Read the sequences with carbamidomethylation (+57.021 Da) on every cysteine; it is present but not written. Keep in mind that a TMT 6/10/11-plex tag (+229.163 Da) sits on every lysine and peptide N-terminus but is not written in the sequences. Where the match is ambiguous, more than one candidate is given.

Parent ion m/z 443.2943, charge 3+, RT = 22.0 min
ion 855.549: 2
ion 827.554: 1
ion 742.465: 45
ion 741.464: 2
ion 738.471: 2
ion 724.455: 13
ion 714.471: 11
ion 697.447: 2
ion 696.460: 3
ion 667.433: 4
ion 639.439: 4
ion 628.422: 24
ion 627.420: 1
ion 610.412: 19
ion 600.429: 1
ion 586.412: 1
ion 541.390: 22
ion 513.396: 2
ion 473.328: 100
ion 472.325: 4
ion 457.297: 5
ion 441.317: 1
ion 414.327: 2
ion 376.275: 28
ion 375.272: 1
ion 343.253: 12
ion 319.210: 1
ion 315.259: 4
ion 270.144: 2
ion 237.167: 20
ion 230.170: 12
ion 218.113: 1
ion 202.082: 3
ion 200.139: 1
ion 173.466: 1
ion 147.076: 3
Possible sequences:
1. IVVSNLPK, probability 0.99
Modifications: only the fixed ones
Mass error: -2.3 ppm
Intensity explained: 89%
Bonds covered: 6 of 7
Observed mass: 1326.861 Da
Order not shown by the fragments: none
Peak labels: 202.08 = internal SN, 230.17 = intact tag, 237.17 = y2^2+, 315.26 = a1, 343.25 = b1, 376.28 = y1, 414.33 = a2, 473.33 = y2, 513.40 = a3, 541.39 = b3, 586.41 = y3, 600.43 = a4, 610.41 = b4-18, 628.42 = b4, 714.47 = a5, 724.46 = b5-18, 742.47 = b5, 827.55 = a6, 855.55 = b6

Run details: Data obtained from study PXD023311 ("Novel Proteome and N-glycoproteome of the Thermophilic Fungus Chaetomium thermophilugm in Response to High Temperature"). The sample was taken from Thermochaetoides thermophila. The study asks how the thermophilic fungus Chaetomium thermophilum adapts to high temperature. Mycelia grown for 3 days at the minimum, optimum and maximum growth temperatures (30, 50 and 55 °C) were compared by TMT-labelled quantitative proteomics and HILIC-enriched N-glycoproteomics. Experimental condition: strain: CGMCC 3.17990; material: mycelium; medium: CCM medium; time: 3 days growth; temperature: 30, 50 and 55 °C mixed in one TMT set; fraction: 9. Cleaved with trypsin. Spectra were acquired by HCD fragmentation; the instrument was Q Exactive Plus.